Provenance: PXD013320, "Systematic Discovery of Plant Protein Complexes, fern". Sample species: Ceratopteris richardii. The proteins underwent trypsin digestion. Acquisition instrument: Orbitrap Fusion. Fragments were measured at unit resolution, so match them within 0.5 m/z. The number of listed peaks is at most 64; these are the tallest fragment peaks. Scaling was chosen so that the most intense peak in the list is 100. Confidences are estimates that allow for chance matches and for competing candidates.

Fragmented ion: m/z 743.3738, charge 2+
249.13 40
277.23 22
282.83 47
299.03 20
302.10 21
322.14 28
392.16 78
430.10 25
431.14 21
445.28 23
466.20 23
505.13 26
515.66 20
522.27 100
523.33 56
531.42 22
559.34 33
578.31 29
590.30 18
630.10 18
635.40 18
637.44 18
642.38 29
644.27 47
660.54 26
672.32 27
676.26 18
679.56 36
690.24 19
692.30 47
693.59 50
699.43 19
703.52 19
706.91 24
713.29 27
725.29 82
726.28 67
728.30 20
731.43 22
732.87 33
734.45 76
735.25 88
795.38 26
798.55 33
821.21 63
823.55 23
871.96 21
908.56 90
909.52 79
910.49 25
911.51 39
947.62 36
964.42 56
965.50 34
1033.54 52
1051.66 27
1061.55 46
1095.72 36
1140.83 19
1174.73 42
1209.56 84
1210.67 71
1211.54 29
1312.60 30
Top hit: LYDWSEGLSLFR (prob. 99%)
Calculated mass: 1484.7300 Da
Intensity explained: 32%
Cleavages seen: 7 of 11
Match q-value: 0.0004
Source protein: Uncharacterized protein (KP509_26G010800, A0A8T2RKP7)
Residues: 237-248
Precursor neutral mass: 1484.733 Da
Fragment assignments: 322.14 = y2+, 522.27 = y4+, 635.40 = y5+, 692.30 = y6+, 908.56 = y8+, 1209.56 = y10+, 277.23 = b2+, 392.16 = b3+, 578.31 = b4+, 964.42 = b8+, 249.13 = a2+, 734.45 = parent-H2O++, 965.50 = b8+ iso1, 1210.67 = y10+ iso1